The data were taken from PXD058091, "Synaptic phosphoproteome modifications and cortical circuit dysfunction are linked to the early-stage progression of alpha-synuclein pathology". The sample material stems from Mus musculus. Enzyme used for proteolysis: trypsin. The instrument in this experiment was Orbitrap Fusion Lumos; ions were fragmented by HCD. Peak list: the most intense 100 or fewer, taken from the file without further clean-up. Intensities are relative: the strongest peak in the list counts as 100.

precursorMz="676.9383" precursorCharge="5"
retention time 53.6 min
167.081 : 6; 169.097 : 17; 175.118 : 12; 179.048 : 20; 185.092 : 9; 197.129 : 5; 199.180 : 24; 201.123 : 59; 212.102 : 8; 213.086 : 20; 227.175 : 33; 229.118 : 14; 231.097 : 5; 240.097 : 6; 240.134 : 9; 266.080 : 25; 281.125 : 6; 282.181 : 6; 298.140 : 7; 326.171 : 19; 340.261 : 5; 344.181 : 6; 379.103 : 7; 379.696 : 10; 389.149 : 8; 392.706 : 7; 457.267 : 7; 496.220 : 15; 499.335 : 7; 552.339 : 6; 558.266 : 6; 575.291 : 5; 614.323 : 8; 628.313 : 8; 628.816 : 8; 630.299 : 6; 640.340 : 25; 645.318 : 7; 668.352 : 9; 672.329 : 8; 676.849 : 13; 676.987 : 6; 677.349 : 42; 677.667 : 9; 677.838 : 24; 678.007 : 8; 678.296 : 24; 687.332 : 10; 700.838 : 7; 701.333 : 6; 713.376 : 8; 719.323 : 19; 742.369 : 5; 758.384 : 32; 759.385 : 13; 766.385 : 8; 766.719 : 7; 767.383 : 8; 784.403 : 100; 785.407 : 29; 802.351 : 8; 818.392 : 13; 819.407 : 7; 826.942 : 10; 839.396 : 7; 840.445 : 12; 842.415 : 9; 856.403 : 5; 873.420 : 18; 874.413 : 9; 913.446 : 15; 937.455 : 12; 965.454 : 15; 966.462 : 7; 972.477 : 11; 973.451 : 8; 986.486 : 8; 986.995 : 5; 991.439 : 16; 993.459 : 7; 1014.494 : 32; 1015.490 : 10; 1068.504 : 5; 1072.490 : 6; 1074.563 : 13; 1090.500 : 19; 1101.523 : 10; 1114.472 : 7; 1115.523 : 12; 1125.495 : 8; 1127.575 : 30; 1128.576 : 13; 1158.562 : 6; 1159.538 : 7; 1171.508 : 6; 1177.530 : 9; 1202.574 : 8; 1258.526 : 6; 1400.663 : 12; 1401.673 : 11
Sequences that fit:
1. DINKLEEQNPDIVSEKQPTTEVDPTHFEK (very likely, 90%)
PTMs: none | Formula: C146H230N38O54 | Monoisotopic mass: 3379.6420 Da | Precursor mass error: +3.9 ppm | Backbone bonds with an ion: 11 of 28 | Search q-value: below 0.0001 | Source protein: Tyrosine-protein kinase JAK1 (Jak1, P52332) | Taxon: Mus musculus | Residues whose order the peaks leave open: D1-I2, N3-E6, Q8-N9, P10-I12, V13-Q17, P18-T19, P24-K29
Peak identities: a2+ = 201.12 | b2+ = 229.12 | int. PDI = 326.17 | y6++ = 379.70 | y12++ = 700.84 | y12++ M+1 = 701.33 | b6+ = 713.38 | y6+ = 758.38 | y6+ M+1 = 759.39 | y20+++ = 766.39 | y20+++ M+1 = 766.72 | b7+ = 842.42 | y7+ = 873.42 | y8+ = 972.48 | y17++ = 986.49 | y17++ M+1 = 987.00 | y9+ = 1101.52 | y10+ = 1202.57 | y12+ = 1400.66 | y12+ M+1 = 1401.67